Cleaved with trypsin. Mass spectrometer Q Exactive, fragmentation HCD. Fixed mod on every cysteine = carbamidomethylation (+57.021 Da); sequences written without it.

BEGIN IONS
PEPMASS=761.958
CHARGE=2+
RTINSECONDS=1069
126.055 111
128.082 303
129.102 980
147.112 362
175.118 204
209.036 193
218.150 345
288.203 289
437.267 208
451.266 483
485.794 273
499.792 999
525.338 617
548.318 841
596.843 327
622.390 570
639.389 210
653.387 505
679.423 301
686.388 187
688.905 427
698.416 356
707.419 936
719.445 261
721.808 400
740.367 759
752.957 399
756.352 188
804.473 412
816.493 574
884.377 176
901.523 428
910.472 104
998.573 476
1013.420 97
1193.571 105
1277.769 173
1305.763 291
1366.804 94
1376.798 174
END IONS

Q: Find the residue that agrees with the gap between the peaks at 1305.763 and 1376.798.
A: Peak-to-peak difference 71.035; matches alanine (A), residue mass 71.037.

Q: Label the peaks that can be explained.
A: {"y(1)-H2O": 129.102, "y(1)": 147.112, "y(2)": 218.150, "b(8)^2+": 451.266, "b(9)^2+": 499.792, "y(5)": 525.338, "b(10)^2+": 548.318, "b(11)^2+": 596.843, "y(6)": 622.390, "b(12)^2+": 653.387, "a(6)": 679.423, "b(13)^2+": 688.905, "b(6)": 707.419, "y(7)": 719.445, "parent-H2O^2+": 752.957, "b(7)": 804.473, "y(8)": 816.493, "b(8)": 901.523, "b(9)": 998.573, "a(12)": 1277.769, "b(12)": 1305.763, "y(13)": 1366.804, "b(13)": 1376.798}

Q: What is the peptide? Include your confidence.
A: RPEKPVPPPPPIAK - almost certain, 99%

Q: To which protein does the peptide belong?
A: CD2-associated protein (CD2AP, Q9Y5K6), residues 412 to 425.